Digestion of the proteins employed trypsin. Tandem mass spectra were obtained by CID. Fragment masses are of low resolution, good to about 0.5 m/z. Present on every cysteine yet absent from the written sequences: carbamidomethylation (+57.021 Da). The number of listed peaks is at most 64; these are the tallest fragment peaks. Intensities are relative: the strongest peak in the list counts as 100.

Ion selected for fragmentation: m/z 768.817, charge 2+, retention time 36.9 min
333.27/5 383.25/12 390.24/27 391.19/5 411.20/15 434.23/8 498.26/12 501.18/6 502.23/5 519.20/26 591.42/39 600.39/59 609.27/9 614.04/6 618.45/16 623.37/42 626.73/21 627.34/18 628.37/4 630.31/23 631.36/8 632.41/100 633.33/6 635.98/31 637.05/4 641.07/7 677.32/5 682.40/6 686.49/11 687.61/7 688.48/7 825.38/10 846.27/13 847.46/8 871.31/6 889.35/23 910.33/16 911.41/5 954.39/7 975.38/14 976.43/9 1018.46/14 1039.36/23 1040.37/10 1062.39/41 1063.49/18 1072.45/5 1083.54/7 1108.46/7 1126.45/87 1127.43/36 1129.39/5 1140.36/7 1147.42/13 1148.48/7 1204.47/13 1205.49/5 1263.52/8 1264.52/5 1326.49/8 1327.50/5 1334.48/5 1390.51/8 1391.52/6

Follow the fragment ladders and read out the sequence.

The precursor ion (m/z 768.817, charge 2+) has a neutral mass of 1535.619 Da.

We read the y series from the C-terminus, starting from water plus a proton (19.018):
y2 333.27: +314.25 = a gap consistent with K/Q + W
y3 390.24: +56.97 = G
y4 519.20: +128.96 = E
y ion 910.33: +391.13 = an open gap
y ion 1039.36: +129.03 = E
y ion 1126.45: +87.09 = S
y ion 1263.52: +137.07 = H
y ion 1334.48: +70.96 = A
Last y ion to MH+: 202.15 = a gap consistent with A + M, or D + S, or T + T

In the b series, reading runs from the N-terminus and begins at a proton (1.007):
b ion 411.20: +410.19 = an open gap
b ion 498.26: +87.06 = S
b ion 627.34: +129.08 = E
b ion 889.35: +262.01 = a gap consistent with D + F, or D + M(+15.99), or M + M, or V + Y
b ion 1018.46: +129.11 = E
b ion 1147.42: +128.96 = E
b ion 1204.47: +57.05 = G
b ion 1390.51: +186.04 = W
Delta (MH+ - H2O - last b): 128.11 = K/Q

These singly charged ions give only part of the sequence: [202.15 Da]AHSE[262.01 Da]EEGW(K/Q).

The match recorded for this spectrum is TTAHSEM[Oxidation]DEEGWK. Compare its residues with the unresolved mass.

202.15 = TT (calculated 202.095)
262.01 = M[Oxidation]D (calculated 262.062)
The whole peptide comes to 1535.620 Da, against 1535.619 measured.

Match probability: 99%
Annotated peaks: {"632.41": "y10++", "1126.45": "y9", "623.37": "y10-H2O++", "1127.43": "y9 13C", "390.24": "y3", "519.20": "y4", "630.31": "y5-H2O", "889.35": "b8", "1039.36": "y8", "627.34": "b6", "910.33": "y7", "411.20": "b4", "1018.46": "b9", "1147.42": "b10", "1204.47": "b11", "383.25": "a4", "498.26": "b5", "1040.37": "y8 13C", "609.27": "b6-H2O", "1390.51": "b12", "1263.52": "y10", "1148.48": "b10 13C", "1108.46": "y9-H2O", "501.18": "y4-H2O", "1391.52": "b12 13C", "871.31": "b8-H2O", "333.27": "y2", "1264.52": "y10 13C", "1334.48": "y11", "1205.49": "b11 13C", "911.41": "y7 13C", "391.19": "y3 13C", "1129.39": "b10-H2O", "628.37": "b6 13C"}